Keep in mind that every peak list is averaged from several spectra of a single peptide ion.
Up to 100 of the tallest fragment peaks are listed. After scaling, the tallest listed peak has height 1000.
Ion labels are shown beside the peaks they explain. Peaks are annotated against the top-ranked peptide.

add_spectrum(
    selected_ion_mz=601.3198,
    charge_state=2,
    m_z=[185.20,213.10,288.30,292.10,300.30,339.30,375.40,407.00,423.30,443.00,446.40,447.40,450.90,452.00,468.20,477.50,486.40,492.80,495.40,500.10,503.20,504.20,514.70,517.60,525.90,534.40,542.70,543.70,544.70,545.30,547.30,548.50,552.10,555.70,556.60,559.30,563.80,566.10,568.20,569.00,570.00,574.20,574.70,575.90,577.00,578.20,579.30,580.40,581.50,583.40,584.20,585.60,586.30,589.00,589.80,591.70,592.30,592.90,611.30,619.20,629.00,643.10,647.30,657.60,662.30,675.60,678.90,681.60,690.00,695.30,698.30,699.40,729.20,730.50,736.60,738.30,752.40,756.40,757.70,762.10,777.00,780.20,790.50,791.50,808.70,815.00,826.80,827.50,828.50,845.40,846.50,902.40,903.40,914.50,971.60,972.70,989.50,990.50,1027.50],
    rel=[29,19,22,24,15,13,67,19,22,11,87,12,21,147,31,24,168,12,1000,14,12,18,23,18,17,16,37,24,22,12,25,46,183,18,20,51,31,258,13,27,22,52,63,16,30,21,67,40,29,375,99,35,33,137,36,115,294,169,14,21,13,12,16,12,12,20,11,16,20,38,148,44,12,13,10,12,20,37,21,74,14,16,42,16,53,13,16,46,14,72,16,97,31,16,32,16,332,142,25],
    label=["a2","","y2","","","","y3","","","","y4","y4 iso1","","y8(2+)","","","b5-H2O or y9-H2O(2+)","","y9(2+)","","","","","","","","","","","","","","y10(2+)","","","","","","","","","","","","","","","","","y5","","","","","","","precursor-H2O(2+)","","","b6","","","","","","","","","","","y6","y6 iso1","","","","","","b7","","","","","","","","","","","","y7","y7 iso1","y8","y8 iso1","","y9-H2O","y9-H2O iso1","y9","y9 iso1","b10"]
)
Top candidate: VLSGFDHASLR
Conf.: 99%
Modifications: none | Molecular formula: C53H84N16O16 | Calculated monoisotopic mass: 1200.6251 Da | Explained intensity: 58% | Cleavages seen: 10 of 10 | Taxon: Schizosaccharomyces pombe

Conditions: The biological material was derived from Schizosaccharomyces pombe. The spectra were recorded with CID fragmentation. Fragment tolerance: 0.5 m/z.